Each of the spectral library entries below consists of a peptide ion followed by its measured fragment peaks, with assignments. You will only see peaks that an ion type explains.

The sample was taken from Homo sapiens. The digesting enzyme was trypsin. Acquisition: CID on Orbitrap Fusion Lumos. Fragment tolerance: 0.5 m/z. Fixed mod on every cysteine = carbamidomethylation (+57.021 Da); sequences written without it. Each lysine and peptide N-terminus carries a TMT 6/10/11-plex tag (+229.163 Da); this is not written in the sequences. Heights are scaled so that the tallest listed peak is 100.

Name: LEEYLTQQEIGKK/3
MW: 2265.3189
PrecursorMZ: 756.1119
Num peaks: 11
376.35 24 y(1)
601.32 26 b(3)
644.85 22 y(7) 2+
750.15 87 precursor-H2O 3+
790.66 50 y(3)
791.68 28 y(3) M+1
833.76 36 y(10) 2+
877.60 34 b(5)
898.26 29 y(11) 2+
946.21 100 b(12) 2+
1363.63 23 b(9)
Confidence: 0.98

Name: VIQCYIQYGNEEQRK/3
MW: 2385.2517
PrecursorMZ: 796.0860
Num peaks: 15
329.29 15 b(1)
376.27 18 y(1)
442.43 12 b(2)
545.61 15 y(7) 2+
691.18 20 y(9) 2+
747.60 18 y(10) 2+
829.03 16 y(11) 2+
893.51 29 b(5)
909.11 19 y(12) 2+
973.15 41 y(13) 2+
1005.97 12 b(14) 2+
1006.62 25 b(6)
1029.74 100 y(14) 2+
1089.66 14 y(7)
1134.55 13 b(7)
Confidence: 0.90

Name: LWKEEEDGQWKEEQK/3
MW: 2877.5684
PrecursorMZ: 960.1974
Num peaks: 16
633.51 7 y(3)
695.01 19 b(7) 2+
745.90 100 y(8) 2+
762.42 5 y(4)
803.50 8 y(9) 2+
932.51 11 y(11) 2+
954.20 5 precursor-H2O 3+
1059.28 12 b(11) 2+
1123.67 16 b(12) 2+
1188.10 11 b(13) 2+
1252.45 10 b(14) 2+
1268.66 9 y(14) 2+
1388.77 59 b(7)
1389.80 17 b(7) M+1
1490.86 12 y(8)
1573.84 5 b(9)
Confidence: 0.99